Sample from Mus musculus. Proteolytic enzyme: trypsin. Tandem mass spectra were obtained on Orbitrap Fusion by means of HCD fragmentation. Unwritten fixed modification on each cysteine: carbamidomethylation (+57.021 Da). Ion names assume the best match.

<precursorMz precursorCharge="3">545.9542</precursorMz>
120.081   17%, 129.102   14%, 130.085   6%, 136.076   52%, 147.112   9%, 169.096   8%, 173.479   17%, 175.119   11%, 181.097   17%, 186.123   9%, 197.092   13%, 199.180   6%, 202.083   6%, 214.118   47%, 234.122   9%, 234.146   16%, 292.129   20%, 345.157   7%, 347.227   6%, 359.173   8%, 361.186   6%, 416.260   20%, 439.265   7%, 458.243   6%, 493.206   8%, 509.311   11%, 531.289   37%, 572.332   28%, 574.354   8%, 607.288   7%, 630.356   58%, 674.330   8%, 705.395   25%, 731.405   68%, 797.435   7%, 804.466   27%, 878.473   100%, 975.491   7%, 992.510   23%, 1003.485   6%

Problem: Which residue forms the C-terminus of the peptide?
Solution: Lysine [K].

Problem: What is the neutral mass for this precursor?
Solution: 1634.841 Da = 3 × (m/z − 1.00728).

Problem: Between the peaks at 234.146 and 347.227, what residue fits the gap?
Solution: The separation is 113.081, consistent with leucine or isoleucine (L/I) at residue mass 113.084.

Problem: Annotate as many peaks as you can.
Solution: 129.102 is y1-H2O | 130.085 is y1-NH3 | 136.076 is immonium Y | 147.112 is y1 | 234.146 is y2 | 292.129 is b2 | 345.157 is int VMN | 347.227 is y3 | 359.173 is int MNL | 439.265 is int PK(gg)V | 458.243 is int VMNL | 493.206 is b4 | 572.332 is y9(2+) | 574.354 is y5 | 705.395 is y6 | 797.435 is int PK(gg)VMNL | 804.466 is y7

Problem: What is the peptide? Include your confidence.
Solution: YQSNPK(gg)VMNLISK, confident

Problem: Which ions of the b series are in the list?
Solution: b2 and b4.

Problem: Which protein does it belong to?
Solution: Hsc70-interacting protein (St13, Q99L47), residues 350 to 362.

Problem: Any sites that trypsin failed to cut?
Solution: There are none.